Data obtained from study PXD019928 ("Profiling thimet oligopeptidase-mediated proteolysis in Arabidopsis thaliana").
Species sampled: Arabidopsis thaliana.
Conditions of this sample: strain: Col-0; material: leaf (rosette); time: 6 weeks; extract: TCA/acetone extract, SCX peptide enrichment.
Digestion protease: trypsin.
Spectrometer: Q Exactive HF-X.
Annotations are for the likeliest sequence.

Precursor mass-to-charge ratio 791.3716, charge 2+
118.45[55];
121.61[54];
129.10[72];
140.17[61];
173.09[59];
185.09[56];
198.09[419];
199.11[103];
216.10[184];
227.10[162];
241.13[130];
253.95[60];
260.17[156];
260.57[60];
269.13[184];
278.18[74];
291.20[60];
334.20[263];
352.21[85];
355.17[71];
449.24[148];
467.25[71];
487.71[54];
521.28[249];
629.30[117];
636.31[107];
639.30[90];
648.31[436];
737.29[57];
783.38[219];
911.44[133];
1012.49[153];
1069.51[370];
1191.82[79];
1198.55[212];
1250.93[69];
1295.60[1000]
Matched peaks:
198.09: b3-H2O
199.11: int(PE-CO)
216.10: b3
227.10: int(PE)
269.13: b4-H2O
521.28: y4
636.31: y5
639.30: y11-H2O 2+
648.31: y11 2+
783.38: y6
911.44: y7
1012.49: y8
1069.51: y9
1198.55: y10
1295.60: y11
Interpretation: AGSAPEGTQFDARQF
How sure: very high, 99%
PTMs: none
Molecular formula: C68H100N20O24
Calculated mass: 1580.7219 Da
Bonds covered: 9 of 14
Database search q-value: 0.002
Peptide ends: one end was not made by the enzyme